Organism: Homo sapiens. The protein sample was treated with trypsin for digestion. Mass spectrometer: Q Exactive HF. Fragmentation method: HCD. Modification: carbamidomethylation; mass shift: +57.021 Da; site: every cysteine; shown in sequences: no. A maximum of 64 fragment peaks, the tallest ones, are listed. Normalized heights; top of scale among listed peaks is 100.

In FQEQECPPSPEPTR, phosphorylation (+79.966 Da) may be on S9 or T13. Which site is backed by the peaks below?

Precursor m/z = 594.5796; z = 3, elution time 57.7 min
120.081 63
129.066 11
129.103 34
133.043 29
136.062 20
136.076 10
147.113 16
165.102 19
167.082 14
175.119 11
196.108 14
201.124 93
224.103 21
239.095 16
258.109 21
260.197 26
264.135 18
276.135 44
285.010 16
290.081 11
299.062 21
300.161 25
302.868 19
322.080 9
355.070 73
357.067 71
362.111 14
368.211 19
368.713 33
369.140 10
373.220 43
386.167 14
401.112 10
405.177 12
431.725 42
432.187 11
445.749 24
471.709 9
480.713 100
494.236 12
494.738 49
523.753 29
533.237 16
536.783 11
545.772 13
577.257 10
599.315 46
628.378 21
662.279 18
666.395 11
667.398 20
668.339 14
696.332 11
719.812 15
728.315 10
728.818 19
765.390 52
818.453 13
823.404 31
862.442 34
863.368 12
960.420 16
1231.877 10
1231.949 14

The peptide is FQEQECPPS[+79.9663]PEPTR, with the modification on S9. Ion(s) y5^2+ at 300.161, y3 at 373.220 and y5 at 599.315: match for S9, no match for T13.

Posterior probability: 0.99
Fragment annotation: y8^2+ 480.71 | Imm-F 120.08 | y7-H3PO4 765.39 | y5 599.32 | b2 276.14 | y3 373.22 | y8-H3PO4^2+ 431.73 | y8-H3PO4 862.44 | Imm-C(cam) 133.04 | y5^2+ 300.16 | b5 662.28 | b4 533.24 | y8 960.42 | internal QEQ 386.17 | internal PPS[+79.9663] 362.11 | y6-H3PO4 668.34 | b3 405.18 | y7 863.37 | y1 175.12 | y7^2+ 432.19 | y8-H2O^2+ 471.71